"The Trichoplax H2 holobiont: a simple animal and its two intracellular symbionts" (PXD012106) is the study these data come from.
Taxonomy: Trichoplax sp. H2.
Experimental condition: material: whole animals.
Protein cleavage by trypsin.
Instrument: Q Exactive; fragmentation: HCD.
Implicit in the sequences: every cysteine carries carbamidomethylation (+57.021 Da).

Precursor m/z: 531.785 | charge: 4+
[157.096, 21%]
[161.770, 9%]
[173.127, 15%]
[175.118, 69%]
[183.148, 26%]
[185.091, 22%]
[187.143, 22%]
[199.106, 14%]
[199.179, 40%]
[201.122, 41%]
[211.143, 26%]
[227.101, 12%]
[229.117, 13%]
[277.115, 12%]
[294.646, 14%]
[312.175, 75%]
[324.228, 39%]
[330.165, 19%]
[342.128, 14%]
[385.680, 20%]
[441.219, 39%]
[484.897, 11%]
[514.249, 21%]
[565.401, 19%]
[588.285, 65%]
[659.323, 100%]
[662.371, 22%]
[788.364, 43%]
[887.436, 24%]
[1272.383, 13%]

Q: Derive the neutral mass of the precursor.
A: It comes to 2123.111 Da, via (m/z − 1.00728) × 4.

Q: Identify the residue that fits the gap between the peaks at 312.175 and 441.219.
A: Spacing 129.044 -> glutamate (E), residue mass 129.043.

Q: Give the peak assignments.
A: {"659.32": "y5", "312.18": "y2", "175.12": "y1", "588.29": "y4", "788.36": "y6", "201.12": "internal DL-CO", "324.23": "internal PIL", "441.22": "y3", "211.14": "internal PI", "183.15": "internal PI-CO", "887.44": "y7", "662.37": "y11(2+)", "185.09": "b2", "157.10": "a2", "385.68": "y6-H2O(2+)", "330.17": "y5(2+)", "342.13": "internal PED", "294.65": "y4(2+)", "199.11": "internal PE-CO", "229.12": "internal DL", "227.10": "internal PE", "277.12": "internal FE"}

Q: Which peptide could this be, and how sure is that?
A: SPEDLMKPILLVEAFEHR, probability 0.99

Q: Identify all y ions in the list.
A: y1, y2, y3, y4, y5, y6, y7 and y11.